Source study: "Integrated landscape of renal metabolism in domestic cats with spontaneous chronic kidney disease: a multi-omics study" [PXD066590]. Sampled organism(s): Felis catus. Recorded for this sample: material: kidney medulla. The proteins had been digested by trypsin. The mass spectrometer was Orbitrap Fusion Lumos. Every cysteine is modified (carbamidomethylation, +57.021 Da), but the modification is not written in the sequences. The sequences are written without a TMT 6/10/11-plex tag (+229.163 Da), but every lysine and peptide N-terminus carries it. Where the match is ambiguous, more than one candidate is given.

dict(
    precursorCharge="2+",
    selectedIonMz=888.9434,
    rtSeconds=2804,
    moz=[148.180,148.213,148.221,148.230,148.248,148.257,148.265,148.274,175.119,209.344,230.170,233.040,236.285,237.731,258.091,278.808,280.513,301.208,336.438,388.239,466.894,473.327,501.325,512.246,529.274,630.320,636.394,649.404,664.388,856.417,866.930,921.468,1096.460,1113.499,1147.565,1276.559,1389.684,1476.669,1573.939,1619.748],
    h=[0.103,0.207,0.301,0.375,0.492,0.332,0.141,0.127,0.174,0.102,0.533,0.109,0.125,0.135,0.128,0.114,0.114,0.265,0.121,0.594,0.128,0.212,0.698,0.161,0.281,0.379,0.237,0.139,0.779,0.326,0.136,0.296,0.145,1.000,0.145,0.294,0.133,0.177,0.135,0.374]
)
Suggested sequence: ASLYPCPETPQER [almost certain]
Calculated monoisotopic mass: 1775.8715 Da; Error: +0.4 ppm; Share of listed intensity explained: 62%; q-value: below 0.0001; From protein: V-type proton ATPase subunit a (ATP6V0A1, A0ABI7X4V1); Location: 242-254; Order taken from the database: P5-C6, P7-E8, P10-E12
Peak labels:
175.119,y1
230.170,intact tag
258.091,internal-PC
301.208,b1
388.239,b2
473.327,a3
501.325,b3
512.246,y4-NH3
529.274,y4
630.320,y5
636.394,a4
664.388,b4
856.417,y7
921.468,b6
1113.499,y9
1147.565,b8
1276.559,y10
1476.669,y12